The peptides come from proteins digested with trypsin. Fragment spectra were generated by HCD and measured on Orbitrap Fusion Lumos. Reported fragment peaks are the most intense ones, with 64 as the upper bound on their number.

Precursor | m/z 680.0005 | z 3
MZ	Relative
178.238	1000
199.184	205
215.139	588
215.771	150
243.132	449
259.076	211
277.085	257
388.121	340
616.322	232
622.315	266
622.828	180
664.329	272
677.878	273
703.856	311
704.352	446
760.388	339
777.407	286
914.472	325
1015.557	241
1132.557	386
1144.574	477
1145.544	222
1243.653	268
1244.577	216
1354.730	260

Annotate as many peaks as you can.
a2	215.139
b2	243.132
internal-EM(ox)-H2O	259.076
internal-EM(ox)	277.085
y11 2+	622.315
y6	664.329
y12 2+	703.856
y12 2+ isotope	704.352
y13 2+	760.388
y7	777.407
y8	914.472
y10	1144.574

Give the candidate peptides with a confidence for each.
1) LEEM(ox)IYVETHLNNTSTK	99%

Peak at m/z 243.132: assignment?
You are looking at b2 at m/z 243.132, which corresponds to the first 2 residues (LE), charge 1+.

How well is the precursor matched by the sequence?
The theoretical value, m/z 679.9981, yields a relative error of +3.5 ppm.

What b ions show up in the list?
b2.